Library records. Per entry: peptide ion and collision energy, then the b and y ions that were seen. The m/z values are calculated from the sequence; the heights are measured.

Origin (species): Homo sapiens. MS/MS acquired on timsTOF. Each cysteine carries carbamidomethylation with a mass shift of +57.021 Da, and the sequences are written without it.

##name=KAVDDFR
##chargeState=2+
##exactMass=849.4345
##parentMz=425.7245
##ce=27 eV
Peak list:
299.208   17 "b3"; 322.187   42 "y2"; 414.235   16 "b4"; 437.214   15 "y3"; 529.262   18 "b5"
552.241   13 "y4"; 651.310   49 "y5"; 722.347   100 "y6"

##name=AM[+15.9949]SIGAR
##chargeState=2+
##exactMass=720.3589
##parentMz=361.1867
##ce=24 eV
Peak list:
303.178   41 "y3"; 306.112   54 "b3"; 416.262   25 "y4"; 503.294   100 "y5"; 650.329   82 "y6"

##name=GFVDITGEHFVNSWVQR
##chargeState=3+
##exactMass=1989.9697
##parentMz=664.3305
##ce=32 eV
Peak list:
402.246   35 "y3"; 419.193   51 "b4"; 532.277   30 "b5"; 586.802   92 "y9²⁺"; 675.357   18 "y5"
679.834   21 "y11²⁺"; 730.357   74 "y12²⁺"; 786.900   34 "y13²⁺"; 789.400   43 "y6"; 844.413   55 "y14²⁺"
844.907   100 "b15²⁺"; 888.469   35 "y7"; 893.947   60 "y15²⁺"; 967.481   50 "y16²⁺"; 1035.537   66 "y8"
1172.596   22 "y9"

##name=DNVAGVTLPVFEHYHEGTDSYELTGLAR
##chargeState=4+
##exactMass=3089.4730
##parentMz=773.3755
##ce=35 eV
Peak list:
230.077   43 "b2"; 329.146   59 "b3"; 400.183   29 "b4"; 416.262   25 "y4"; 457.204   32 "b5"
505.269   31 "y9²⁺"; 517.309   32 "y5"; 556.273   28 "b6"; 613.307   29 "y11²⁺"; 630.393   70 "y6"
657.320   43 "b7"; 759.436   17 "y7"; 922.499   39 "y8"; 924.929   47 "y16²⁺"; 989.451   54 "y17²⁺"
1009.531   14 "y9"; 1062.985   59 "y18²⁺"; 1161.045   100 "y20²⁺"; 1166.529   23 "b21²⁺"; 1217.587   28 "y21²⁺"
1268.111   13 "y22²⁺"

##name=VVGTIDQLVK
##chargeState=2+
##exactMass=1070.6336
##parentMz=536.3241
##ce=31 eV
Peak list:
246.181   33 "y2"; 357.213   21 "b4"; 359.265   31 "y3"; 487.324   42 "y4"; 602.351   38 "y5"
713.383   13 "b7"; 715.435   36 "y6"; 816.483   25 "y7"; 873.504   100 "y8"; 972.572   17 "y9"

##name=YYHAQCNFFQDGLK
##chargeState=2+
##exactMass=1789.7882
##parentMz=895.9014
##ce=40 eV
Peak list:
317.218   100 "y3"; 432.245   80 "y4"; 464.193   92 "b3"; 535.230   75 "b4"; 663.289   49 "b5"
937.362   81 "b7"; 968.484   95 "y8"; 1084.431   45 "b8"; 1128.514   82 "y9"; 1256.573   36 "y10"
1327.610   78 "y11"; 1474.584   57 "b11"; 1644.690   31 "b13"

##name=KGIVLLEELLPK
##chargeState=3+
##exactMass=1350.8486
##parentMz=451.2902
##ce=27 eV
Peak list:
244.166   30 "y2"; 299.208   23 "b3"; 357.250   28 "y3"; 398.276   74 "b4"; 421.255   43 "y7²⁺"
470.334   31 "y4"; 498.310   10 "b9²⁺"; 511.360   75 "b5"; 599.376   75 "y5"; 624.444   23 "b6"
728.419   100 "y6"; 753.487   19 "b7"; 841.503   14 "y7"; 882.529   22 "b8"

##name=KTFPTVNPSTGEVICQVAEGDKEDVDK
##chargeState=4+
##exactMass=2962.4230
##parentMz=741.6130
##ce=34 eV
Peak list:
361.208   41 "y3"; 377.218   35 "b3"; 394.719   100 "b7²⁺"; 443.245   81 "b8²⁺"; 453.214   23 "y8²⁺"
476.235   22 "y4"; 486.761   24 "b9²⁺"; 517.735   82 "y9²⁺"; 553.254   39 "y10²⁺"; 575.319   20 "b5"
602.788   42 "y11²⁺"; 666.818   21 "y12²⁺"; 674.387   90 "b6"; 733.373   35 "y6"; 736.393   37 "b14²⁺"
746.833   39 "y13²⁺"; 788.430   74 "b7"; 803.375   78 "y14²⁺"; 848.400   41 "y7"; 852.909   65 "y15²⁺"
880.438   24 "b16²⁺"; 885.483   17 "b8"; 905.421   28 "y8"; 917.430   75 "y16²⁺"; 945.941   53 "y17²⁺"
972.515   22 "b9"; 996.465   71 "y18²⁺"; 1034.464   18 "y9"; 1039.981   50 "y19²⁺"; 1073.563   44 "b10"
1088.507   40 "y20²⁺"; 1105.501   20 "y10"; 1145.529   19 "y21²⁺"; 1204.569   20 "y11"; 1259.627   14 "b12"
1358.695   35 "b13"

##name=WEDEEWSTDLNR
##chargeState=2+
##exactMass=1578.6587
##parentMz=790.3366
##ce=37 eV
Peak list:
289.162   27 "y2"; 316.129   17 "b2"; 402.246   16 "y3"; 431.156   27 "b3"; 517.273   31 "y4"
560.199   27 "b4"; 618.321   32 "y5"; 689.241   52 "b5"; 705.353   100 "y6"; 875.321   15 "b6"
891.432   44 "y7"; 962.353   20 "b7"; 1020.474   32 "y8"; 1149.517   28 "y9"; 1178.427   16 "b9"
1264.544   29 "y10"; 1291.511   13 "b10"; 1393.587   26 "y11"